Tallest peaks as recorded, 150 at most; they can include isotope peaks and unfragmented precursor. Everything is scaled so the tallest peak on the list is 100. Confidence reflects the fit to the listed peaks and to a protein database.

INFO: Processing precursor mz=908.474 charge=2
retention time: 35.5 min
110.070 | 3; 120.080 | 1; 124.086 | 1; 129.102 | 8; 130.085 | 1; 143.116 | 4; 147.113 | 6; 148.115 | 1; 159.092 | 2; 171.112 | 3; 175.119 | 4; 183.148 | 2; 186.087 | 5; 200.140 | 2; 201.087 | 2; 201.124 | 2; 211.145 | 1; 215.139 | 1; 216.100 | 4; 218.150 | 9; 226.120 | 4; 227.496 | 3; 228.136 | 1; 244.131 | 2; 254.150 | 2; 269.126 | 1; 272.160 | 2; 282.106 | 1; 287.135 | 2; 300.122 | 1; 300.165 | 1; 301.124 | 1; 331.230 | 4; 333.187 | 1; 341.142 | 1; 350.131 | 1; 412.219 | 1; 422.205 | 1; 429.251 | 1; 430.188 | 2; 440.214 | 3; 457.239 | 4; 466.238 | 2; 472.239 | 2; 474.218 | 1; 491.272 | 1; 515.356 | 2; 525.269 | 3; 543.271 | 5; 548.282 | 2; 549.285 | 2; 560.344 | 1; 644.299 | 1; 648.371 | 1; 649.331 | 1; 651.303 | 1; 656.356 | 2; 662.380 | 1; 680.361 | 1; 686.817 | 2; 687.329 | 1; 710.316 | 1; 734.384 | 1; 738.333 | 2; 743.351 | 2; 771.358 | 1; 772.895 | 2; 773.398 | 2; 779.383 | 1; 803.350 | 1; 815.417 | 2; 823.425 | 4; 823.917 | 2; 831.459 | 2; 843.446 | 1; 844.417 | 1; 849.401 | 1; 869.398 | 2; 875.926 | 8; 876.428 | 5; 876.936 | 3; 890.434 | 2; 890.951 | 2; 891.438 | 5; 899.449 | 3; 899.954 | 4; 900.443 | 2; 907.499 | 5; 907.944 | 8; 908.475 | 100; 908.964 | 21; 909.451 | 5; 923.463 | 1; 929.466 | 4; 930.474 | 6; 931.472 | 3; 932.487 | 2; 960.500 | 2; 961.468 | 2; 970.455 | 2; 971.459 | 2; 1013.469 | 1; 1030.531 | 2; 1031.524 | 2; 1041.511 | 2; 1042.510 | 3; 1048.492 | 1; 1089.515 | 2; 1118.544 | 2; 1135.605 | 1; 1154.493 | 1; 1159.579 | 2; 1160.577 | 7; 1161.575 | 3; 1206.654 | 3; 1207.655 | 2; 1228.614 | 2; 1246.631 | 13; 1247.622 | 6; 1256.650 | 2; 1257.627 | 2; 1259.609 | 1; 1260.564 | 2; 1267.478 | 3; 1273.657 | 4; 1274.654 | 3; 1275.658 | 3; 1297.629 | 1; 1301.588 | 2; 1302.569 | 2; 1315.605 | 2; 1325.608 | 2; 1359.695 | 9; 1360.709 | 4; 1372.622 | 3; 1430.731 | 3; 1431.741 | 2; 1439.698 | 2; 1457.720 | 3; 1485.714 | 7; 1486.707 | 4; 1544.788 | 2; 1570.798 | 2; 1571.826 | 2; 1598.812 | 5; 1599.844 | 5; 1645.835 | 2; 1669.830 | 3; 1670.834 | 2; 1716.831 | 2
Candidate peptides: {"GITNALSEEDRDALLAK": 0.99}
Modified residues: none; Theoretical neutral mass: 1814.9374 Da; Intensity explained: 48%; Bonds covered: 12 of 16; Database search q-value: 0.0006; Source protein: Bifunctional glutamate/proline--tRNA ligase (EPRS1, A0AAA9TMZ2); Residues: 1316-1332; Neutral mass: 1814.933 Da; Residues the ladder does not order: G1-I2, E9-D12
Peak annotations: 129.10 [y1-H2O], 130.09 [y1-NH3], 143.12 [a2], 147.11 [y1], 148.12 [y1+i], 171.11 [b2], 200.14 [y2-H2O], 201.12 [y2-NH3], 218.15 [y2], 254.15 [b3-H2O], 269.13 [internal TNA-H2O], 272.16 [b3], 287.14 [internal TNA], 331.23 [y3], 440.21 [b5-NH3], 457.24 [b5], 515.36 [y5], 651.30 [b12^2], 680.36 [y12^2], 686.82 [b13^2], 743.35 [b14^2], 772.90 [y14^2], 773.40 [y14^2+i], 823.43 [y15^2], 899.95 [precursor-NH3^2], 908.48 [precursor^2], 1030.53 [y9], 1159.58 [y10], 1228.61 [y11-H2O], 1246.63 [y11], 1301.59 [b12], 1359.70 [y12], 1360.71 [y12+i], 1372.62 [b13], 1430.73 [y13], 1431.74 [y13+i], 1457.72 [a14], 1485.71 [b14], 1486.71 [b14+i], 1544.79 [y14], 1570.80 [a15], 1598.81 [b15], 1645.84 [y15], 1669.83 [b16], 1670.83 [b16+i]

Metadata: Organism(s): Bos taurus. Sample details: strain: Holstein; material: rumen epithelium. Proteins were proteolysed with trypsin. These are HCD spectra acquired on Q Exactive HF.